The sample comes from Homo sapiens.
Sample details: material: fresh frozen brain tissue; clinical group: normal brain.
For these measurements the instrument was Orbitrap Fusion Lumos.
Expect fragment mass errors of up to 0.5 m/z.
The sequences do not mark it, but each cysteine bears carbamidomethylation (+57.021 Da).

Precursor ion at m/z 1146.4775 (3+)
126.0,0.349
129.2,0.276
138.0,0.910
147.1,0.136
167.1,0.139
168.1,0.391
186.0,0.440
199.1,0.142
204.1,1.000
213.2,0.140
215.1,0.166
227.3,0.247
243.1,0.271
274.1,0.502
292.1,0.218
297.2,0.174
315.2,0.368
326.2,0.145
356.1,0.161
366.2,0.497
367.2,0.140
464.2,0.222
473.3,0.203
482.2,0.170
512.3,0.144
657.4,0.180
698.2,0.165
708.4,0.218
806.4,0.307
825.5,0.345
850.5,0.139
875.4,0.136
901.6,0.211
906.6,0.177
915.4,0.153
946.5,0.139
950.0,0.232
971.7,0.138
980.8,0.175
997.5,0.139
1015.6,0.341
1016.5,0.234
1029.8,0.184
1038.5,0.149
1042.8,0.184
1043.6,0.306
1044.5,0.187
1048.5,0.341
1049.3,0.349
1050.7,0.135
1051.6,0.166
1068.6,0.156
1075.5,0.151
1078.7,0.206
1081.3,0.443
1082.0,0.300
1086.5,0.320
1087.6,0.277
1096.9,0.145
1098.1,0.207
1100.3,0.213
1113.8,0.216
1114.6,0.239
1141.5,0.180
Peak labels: {"147.1": "y(1)", "315.2": "y(3)", "482.2": "y(4)", "806.4": "y(7)", "1141.5": "y(10)", "243.1": "b(2)", "356.1": "b(3)", "657.4": "b(6)", "1015.6": "b(9)", "1086.5": "b(10)", "1029.8": "b(19) 2+", "1098.1": "b(30) 3+", "297.2": "y(3)-H2O", "464.2": "y(4)-H2O", "512.3": "y(5)-H3PO4", "708.4": "y(7)-H3PO4", "875.4": "y(8)-H3PO4", "946.5": "y(9)-H3PO4", "1043.6": "y(10)-H3PO4", "1114.6": "y(11)-H3PO4", "901.6": "y(17)-H3PO4 2+", "950.0": "y(18)-H3PO4 2+", "997.5": "b(9)-H2O", "1068.6": "b(10)-H2O", "1100.3": "b(21)-H3PO4 2+", "215.1": "a(2)", "1016.5": "b(9) 13C", "1087.6": "b(10) 13C"}
Sequence: LELDGEKETAPEEPGS(ph)PAKS(ph)APAS(ph)PVQS(ph)PAK
Certainty: 95%
PTMs: phosphorylation on S16, phosphorylation on S20, phosphorylation on S24 and phosphorylation on S28 | Monoisotopic mass: 3436.4167 Da | Precursor error: -1.7 ppm | Bonds covered: 11 of 30 | Species: Homo sapiens